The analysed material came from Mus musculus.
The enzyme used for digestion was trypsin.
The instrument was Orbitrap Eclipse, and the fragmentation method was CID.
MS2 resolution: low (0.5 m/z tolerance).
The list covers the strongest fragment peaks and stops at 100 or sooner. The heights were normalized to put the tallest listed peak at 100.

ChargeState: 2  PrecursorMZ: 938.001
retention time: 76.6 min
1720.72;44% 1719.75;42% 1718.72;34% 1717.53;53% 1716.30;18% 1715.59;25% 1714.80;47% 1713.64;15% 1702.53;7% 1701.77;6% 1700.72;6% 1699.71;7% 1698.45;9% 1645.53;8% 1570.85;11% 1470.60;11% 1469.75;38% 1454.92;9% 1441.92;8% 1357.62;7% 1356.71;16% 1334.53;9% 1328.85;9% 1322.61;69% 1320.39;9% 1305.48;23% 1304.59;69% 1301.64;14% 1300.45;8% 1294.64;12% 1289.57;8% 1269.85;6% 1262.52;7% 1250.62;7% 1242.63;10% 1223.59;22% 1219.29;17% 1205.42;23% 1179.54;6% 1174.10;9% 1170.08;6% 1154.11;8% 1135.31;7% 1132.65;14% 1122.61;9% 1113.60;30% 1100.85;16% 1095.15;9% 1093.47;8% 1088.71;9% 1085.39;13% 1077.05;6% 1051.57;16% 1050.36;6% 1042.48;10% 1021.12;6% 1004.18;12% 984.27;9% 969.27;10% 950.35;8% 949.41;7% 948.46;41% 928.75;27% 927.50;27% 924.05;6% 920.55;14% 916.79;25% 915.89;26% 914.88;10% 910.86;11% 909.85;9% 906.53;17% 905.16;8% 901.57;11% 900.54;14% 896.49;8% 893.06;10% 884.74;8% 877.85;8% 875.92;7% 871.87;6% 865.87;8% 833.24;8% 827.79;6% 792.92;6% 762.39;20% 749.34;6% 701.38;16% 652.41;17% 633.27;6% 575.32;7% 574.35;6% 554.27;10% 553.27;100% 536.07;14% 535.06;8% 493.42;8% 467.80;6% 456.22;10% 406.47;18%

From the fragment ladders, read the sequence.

The precursor at m/z 938.001, charge 2+, has a neutral mass of 1873.987 Da.

Beginning at water plus a proton (19.018), read the y ions from the C-terminus:
y(n) 456.22: +437.20 = a gap that this step does not resolve
y(n) 553.27: +97.05 = P
y(n) 652.41: +99.14 = V
y(n) 927.50: +275.09 = tentatively C(+57.02) + D, or F + Q, or M(+15.99) + Q, order unknown
y(n) 1042.48: +114.98 = D
y(n) 1113.60: +71.12 = A
y(n) 1242.63: +129.03 = E
y(n) 1356.71: +114.08 = N
y(n) 1469.75: +113.04 = L/I
Gap from the last y ion to MH+: 405.24 = T with the terminal +304.21

Starting from a proton (1.007), the b series reads from the N-terminus:
b(n) 633.27: +632.26 = a gap that this step does not resolve
b(n) 762.39: +129.12 = E
b(n) 948.46: +186.07 = tentatively W, or A + D, or E + G, or S + V, order unknown
b(n) 1051.57: +103.11 = C
b(n) 1122.61: +71.04 = A
b(n) 1223.59: +100.98 = T
b(n) 1322.61: +99.02 = V

Sequence with mass gaps: [TMTpro]-TLNEADCATVP<437.20>. I and L are not distinguished.

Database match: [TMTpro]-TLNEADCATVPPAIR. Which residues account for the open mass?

PAIR accounts for the 437.20 gap (calc. 437.275).
Peptide mass: 1873.989 Da (calculated).

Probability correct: 99%
Explained peaks: y4 456.22 | y5 553.27 | y5+i 554.27 | b3 633.27 | y6 652.41 | b4 762.39 | a6 920.55 | y9 927.50 | b6 948.46 | b6+i 949.41 | y10 1042.48 | b7 1051.57 | y11 1113.60 | b8 1122.61 | b9 1223.59 | y12 1242.63 | a10 1294.64 | b10-H2O 1304.59 | b10-H2O+i 1305.48 | b10 1322.61 | y13 1356.71 | y13+i 1357.62 | y14 1469.75 | y14+i 1470.60 | b13-NH3 1570.85